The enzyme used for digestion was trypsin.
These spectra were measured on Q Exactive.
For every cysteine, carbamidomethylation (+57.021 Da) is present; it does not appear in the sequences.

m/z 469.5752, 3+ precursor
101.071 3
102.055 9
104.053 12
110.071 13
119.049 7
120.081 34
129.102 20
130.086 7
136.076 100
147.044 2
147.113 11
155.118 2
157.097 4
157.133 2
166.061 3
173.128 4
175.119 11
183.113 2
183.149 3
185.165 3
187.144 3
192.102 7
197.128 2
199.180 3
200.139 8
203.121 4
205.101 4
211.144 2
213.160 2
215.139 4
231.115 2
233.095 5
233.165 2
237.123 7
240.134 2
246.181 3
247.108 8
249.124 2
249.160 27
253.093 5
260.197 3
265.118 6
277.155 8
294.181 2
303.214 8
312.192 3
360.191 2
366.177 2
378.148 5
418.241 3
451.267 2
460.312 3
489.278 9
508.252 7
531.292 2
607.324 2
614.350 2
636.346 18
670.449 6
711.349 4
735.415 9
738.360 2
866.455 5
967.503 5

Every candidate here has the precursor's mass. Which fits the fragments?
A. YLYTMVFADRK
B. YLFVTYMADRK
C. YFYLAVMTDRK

A

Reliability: 0.99
Labelled peaks:
- 136.08: Imm-Y
- 120.08: Imm-F
- 249.16: a_2+
- 129.10: y_1-H2O+
- 636.35: y_5+
- 104.05: Imm-M
- 147.11: y_1+
- 735.42: y_6+
- 489.28: y_4+
- 277.16: b_2+
- 247.11: int. YT-H2O
- 303.21: y_2+
- 237.12: int. YT-CO
- 130.09: y_1-NH3+
- 265.12: int. YT
- 866.46: y_7+
- 967.50: y_8+
- 233.10: int. TM
- 205.10: int. TM-CO
- 203.12: int. MV-CO
- 418.24: y_3+
- 231.12: int. MV